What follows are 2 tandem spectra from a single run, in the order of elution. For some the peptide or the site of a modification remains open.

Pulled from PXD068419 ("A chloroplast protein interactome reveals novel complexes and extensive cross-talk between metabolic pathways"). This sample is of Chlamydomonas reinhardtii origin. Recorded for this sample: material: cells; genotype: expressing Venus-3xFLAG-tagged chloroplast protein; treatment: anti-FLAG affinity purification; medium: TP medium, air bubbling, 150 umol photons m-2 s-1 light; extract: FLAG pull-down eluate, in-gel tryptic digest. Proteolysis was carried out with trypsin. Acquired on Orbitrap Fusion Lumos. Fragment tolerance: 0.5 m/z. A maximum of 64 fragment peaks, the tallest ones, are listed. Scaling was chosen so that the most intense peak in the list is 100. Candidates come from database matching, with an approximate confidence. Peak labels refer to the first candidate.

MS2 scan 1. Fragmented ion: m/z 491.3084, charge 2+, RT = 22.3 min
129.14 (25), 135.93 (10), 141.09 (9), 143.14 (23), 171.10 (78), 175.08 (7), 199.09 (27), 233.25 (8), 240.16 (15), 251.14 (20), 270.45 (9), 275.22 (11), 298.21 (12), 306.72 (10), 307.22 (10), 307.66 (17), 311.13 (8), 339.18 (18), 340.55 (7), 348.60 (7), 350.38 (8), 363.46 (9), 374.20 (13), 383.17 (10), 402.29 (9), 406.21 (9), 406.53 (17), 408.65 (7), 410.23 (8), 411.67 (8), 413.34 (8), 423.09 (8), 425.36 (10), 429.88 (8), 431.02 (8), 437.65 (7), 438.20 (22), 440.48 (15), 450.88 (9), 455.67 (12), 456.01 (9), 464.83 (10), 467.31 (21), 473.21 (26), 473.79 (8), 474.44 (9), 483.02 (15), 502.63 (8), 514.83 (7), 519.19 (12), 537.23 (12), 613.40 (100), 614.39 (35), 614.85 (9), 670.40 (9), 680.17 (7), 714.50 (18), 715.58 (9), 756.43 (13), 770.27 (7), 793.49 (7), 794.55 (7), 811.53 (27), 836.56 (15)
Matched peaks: -
Top candidate: unassigned

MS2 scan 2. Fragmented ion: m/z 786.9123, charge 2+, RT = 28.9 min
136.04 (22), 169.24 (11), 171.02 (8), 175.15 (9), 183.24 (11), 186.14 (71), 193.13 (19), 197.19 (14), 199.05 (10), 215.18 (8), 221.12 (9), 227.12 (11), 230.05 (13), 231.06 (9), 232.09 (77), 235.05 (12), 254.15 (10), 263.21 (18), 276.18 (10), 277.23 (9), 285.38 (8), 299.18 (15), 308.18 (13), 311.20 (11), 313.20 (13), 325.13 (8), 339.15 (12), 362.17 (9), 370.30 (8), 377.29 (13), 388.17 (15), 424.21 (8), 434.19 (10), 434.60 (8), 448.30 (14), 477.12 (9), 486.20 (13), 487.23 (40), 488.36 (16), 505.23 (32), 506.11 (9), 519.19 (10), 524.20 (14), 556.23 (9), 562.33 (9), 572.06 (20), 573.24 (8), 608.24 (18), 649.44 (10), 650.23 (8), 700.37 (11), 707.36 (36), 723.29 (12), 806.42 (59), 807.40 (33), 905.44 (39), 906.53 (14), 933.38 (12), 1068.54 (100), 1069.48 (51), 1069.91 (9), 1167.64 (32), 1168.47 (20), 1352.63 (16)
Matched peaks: 175.15 [y1 +R] | 232.09 [y2 +G] | 608.24 [y6] | 707.36 [y7 +V] | 806.42 [y8 +V] | 905.44 [y9 +V] | 1068.54 [y10 +Y] | 1167.64 [y11 +V] | 1352.63 [y13 +GK] | 221.12 [b2 +GY] | 505.23 [b5 +GKV] | 215.18 [y2-NH3] | 477.12 [y4-NH3] | 388.17 [b4-H2O] | 487.23 [b5-H2O] | 193.13 [a2] | 136.04 [Imm-Y] | 488.36 [b5-H2O iso1] | 506.11 [b5 iso1] | 807.40 [y8 iso1] | 906.53 [y9 iso1] | 1069.48 [y10 iso1] | 1168.47 [y11 iso1]
Top candidate: GYGKVYVVVGGFDGR [secure, 99%]
Explained intensity: 57%
Order not fixed by the main ion series: G1-Y2, G3-K4, G10-D13